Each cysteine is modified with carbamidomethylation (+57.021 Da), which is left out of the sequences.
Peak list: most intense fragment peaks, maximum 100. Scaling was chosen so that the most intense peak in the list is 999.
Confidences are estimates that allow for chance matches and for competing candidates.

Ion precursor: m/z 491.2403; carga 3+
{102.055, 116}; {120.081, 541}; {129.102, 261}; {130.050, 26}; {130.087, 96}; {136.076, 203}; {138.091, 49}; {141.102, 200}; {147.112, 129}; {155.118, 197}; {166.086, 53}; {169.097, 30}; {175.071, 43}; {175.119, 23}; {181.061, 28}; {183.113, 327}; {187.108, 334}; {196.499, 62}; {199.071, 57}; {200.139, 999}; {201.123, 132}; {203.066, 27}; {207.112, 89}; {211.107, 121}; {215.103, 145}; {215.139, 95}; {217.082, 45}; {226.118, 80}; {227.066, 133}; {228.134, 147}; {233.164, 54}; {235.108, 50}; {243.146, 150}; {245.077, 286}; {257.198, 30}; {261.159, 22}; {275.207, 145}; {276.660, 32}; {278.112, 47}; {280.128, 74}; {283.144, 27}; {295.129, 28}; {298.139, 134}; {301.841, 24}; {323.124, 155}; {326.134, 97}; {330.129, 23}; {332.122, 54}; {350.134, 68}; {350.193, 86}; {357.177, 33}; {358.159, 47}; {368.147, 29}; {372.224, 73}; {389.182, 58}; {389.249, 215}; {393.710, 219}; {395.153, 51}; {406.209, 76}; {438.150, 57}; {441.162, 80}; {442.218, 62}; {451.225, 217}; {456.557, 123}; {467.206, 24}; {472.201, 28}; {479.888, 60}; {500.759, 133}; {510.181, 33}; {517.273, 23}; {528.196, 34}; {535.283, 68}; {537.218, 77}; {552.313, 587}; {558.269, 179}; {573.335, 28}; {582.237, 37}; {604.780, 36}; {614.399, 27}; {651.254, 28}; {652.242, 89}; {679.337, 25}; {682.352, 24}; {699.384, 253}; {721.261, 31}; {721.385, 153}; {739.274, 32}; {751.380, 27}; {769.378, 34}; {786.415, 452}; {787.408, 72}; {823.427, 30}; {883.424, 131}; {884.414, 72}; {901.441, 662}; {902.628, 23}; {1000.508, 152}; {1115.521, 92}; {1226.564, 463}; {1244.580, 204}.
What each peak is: 200.139 -> a2, 901.441 -> y7, 552.313 -> y4, 120.081 -> imm. F, 1226.564 -> y10-18, 786.415 -> y6, 187.108 -> internal DV-28, 245.077 -> internal ED, 129.102 -> y1-18, 699.384 -> y5, 393.710 -> y6^2+, 451.225 -> y7^2+, 389.249 -> y3, 1244.580 -> y10, 136.076 -> imm. Y, 558.269 -> y9^2+, 1000.508 -> y8, 243.146 -> internal NK, 228.134 -> b2, 215.103 -> internal DV, 275.207 -> y2, 500.759 -> y8^2+, 227.066 -> internal ED-18, 883.424 -> y7-18, 147.112 -> y1, 211.107 -> b2-17, 102.055 -> imm. E, 130.087 -> y1-17, 1115.521 -> y9, 207.112 -> internal SF-28, 350.193 -> y5^2+, 406.209 -> internal YNK, 372.224 -> y3-17, 884.414 -> y7-17, 350.134 -> internal DSF, 535.283 -> y4-17, 442.218 -> y7-18^2+, 332.122 -> internal DSF-18, 235.108 -> internal SF, 358.159 -> internal LED, 278.112 -> internal YN, 217.082 -> internal ED-28, 175.071 -> internal DS-28, 769.378 -> y6-17, 357.177 -> b3, 276.660 -> y4^2+, 257.198 -> y2-18, 472.201 -> b4, 203.066 -> internal DS, 679.337 -> y11^2+, 682.352 -> y5-17, 330.129 -> internal DVD
Likeliest peptide: NLEDVDSFYNKK
Certainty: almost certain, 99%
Modified residues: none
Backbone bonds with an ion: 11 of 11

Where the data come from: Source species: Sordaria macrospora. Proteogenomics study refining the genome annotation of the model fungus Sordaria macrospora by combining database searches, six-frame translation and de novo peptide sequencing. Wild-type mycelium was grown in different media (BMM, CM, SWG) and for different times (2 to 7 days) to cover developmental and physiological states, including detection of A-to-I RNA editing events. The sample: strain: R19027 (wild type); genotype: wild type; genome: PRJNA391581; material: mycelium; time: 7 days; medium: BMM liquid medium; method: trypsin digestion, pH 8. Enzyme used for proteolysis: trypsin.